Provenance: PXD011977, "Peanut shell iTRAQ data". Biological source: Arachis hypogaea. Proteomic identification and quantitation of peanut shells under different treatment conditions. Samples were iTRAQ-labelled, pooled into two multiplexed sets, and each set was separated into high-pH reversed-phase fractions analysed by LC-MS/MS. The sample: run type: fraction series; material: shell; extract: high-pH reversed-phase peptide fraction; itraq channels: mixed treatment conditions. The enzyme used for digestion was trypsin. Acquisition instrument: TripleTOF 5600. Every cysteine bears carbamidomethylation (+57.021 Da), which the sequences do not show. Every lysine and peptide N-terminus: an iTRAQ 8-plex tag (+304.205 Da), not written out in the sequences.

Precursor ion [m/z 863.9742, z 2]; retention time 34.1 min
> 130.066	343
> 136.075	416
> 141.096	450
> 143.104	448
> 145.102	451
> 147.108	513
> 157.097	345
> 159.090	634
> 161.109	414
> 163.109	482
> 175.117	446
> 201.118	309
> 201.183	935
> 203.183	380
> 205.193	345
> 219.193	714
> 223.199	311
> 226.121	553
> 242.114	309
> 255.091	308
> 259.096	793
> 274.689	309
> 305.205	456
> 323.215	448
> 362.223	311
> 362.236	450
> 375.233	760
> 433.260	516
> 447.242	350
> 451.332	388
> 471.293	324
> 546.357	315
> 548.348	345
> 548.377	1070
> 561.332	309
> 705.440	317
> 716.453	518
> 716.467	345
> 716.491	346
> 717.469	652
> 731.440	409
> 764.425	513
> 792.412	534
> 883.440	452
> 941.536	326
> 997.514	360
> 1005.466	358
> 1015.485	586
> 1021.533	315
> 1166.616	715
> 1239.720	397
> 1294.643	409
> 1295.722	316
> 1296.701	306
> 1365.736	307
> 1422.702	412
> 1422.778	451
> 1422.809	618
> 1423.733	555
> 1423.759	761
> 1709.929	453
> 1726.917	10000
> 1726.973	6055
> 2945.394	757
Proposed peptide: GAQGIIMVYDVTR
Reliability: 0.90
Modified residues: only the fixed ones | Elemental formula: C69[13C]7H127N20[15N]O22S | Error: -3.0 ppm | Share of listed intensity explained: 10% | Cleavages seen: 6 of 12 | Observed mass: 1725.934 Da
Explained peaks: y1 175.117; y3 375.233; y7 883.440; y10 1166.616; y12 1365.736; b1 362.236; b3 561.332; b5 731.440; Y immonium 136.075